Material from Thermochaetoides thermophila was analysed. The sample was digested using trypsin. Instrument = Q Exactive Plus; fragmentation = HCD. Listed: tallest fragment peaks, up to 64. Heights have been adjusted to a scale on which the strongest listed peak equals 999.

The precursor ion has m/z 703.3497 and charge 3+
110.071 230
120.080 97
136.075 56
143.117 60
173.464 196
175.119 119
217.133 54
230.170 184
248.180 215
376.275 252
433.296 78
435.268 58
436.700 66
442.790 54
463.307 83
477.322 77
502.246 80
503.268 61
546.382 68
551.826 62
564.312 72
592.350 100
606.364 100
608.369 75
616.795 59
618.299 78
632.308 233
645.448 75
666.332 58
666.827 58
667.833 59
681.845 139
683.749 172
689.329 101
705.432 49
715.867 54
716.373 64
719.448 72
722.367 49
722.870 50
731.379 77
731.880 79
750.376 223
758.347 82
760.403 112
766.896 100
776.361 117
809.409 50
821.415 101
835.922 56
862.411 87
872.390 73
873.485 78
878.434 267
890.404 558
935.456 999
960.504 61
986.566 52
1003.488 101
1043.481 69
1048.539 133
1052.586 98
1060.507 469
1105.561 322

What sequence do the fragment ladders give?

In neutral form, the 3+ precursor at m/z 703.3497 has a mass of 2107.027 Da.

Reading from the C-terminal end, the y series starts at water plus a proton (19.018):
y1 175.119: +156.101 = R
y3 435.268: +260.149 = perhaps F + L/I (order unknown)
y4 564.312: +129.044 = E
y 750.376: +186.064 = perhaps W, or A + D, or E + G (order unknown)
y 821.415: +71.039 = A
y 878.434: +57.019 = G
y 935.456: +57.022 = G
y 1048.539: +113.083 = L/I
y 1105.561: +57.022 = G
Going from the last y ion to the whole peptide (MH+): 1002.47 = residues not identified by this step

b-ion series, N-terminus onward, starting at 1.007 (a proton):
b 503.268: +502.261 = perhaps C(+57.02) + L/I, or S + W, after taking off the terminal +229.16 (order unknown)
b 632.308: +129.040 = E
b 689.329: +57.021 = G
b 776.361: +87.032 = S
b 890.404: +114.043 = N
b 1003.488: +113.084 = L/I
b 1060.507: +57.019 = G

So far the sequence reads (502.261 Da)EGSNLGLGGA(186.064 Da)E(260.149 Da)R, with masses in place of the unread parts. Mass does not tell L from I, so L stands for either.

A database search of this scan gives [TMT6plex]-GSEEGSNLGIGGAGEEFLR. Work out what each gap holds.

502.261 Da is [TMT6plex]-GSE, whose residues add up to 502.259.
186.064 Da is GE, whose residues add up to 186.064.
260.149 Da is FL, whose residues add up to 260.152.
Whole peptide: calculated 2107.038 Da, measured 2107.027.

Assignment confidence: firm, 99%
Peak labels:
| m/z | ion |
|---|---|
| 175.119 | y1 |
| 435.268 | y3 |
| 564.312 | y4 |
| 750.376 | y6 |
| 821.415 | y7 |
| 878.434 | y8 |
| 935.456 | y9 |
| 1048.539 | y10 |
| 1105.561 | y11 |
| 503.268 | b3 |
| 632.308 | b4 |
| 689.329 | b5 |
| 776.361 | b6 |
| 890.404 | b7 |
| 1003.488 | b8 |
| 1060.507 | b9 |
| 758.347 | b6-H2O |
| 872.390 | b7-H2O |
| 1043.481 | b9-NH3 |
| 862.411 | a7 |
| 120.080 | imm F |
| 230.170 | tag ion |